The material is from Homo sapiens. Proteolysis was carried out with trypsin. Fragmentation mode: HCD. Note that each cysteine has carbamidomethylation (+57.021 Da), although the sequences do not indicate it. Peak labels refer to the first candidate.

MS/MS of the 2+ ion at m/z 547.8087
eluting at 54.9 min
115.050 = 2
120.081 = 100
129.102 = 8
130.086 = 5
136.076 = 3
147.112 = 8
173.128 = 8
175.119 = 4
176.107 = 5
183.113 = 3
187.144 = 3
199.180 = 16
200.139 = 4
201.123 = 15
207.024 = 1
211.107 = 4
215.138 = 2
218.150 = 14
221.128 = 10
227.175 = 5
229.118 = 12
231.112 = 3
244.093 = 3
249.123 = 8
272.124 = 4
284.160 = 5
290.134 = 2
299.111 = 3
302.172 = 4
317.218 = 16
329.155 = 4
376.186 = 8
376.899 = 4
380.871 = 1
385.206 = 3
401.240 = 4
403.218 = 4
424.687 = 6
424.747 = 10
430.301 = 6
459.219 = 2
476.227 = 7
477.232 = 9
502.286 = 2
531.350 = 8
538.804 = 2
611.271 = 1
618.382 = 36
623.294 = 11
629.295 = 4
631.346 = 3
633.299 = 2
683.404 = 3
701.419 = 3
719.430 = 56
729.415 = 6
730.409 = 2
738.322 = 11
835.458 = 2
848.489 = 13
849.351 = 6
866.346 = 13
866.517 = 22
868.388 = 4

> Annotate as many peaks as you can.
147.112 -> y1, 218.150 -> y2, 317.218 -> y3, 430.301 -> y4, 531.350 -> y5, 618.382 -> y6, 719.430 -> y7, 229.118 -> b2, 376.186 -> b3, 477.232 -> b4, 129.102 -> y1-18, 130.086 -> y1-17, 200.139 -> y2-18, 701.419 -> y7-18, 848.489 -> y8-18, 424.747 -> y8-18^2+, 211.107 -> b2-18, 459.219 -> b4-18, 201.123 -> a2, 538.804 -> precursor-18^2+, 187.144 -> int(TI-28), 215.138 -> int(TI), 221.128 -> int(FT-28), 231.112 -> int(FT-18), 249.123 -> int(FT), 272.124 -> int(TST-18), 284.160 -> int(STI-18), 290.134 -> int(TST), 302.172 -> int(STI), 401.240 -> int(STIV), 403.218 -> int(TSTI), 120.081 -> imm(F)

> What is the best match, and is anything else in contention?
(+42.01)-SVFTSTIVAK
Confidence: 0.99

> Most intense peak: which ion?
Peak at m/z 120.081, assigned imm(F): the immonium ion of phenylalanine.

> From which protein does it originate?
Solute carrier family 22 member 11 (SLC22A11, Q9NSA0), residues 122 to 131.

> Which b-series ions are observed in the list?
b2, b3 and b4.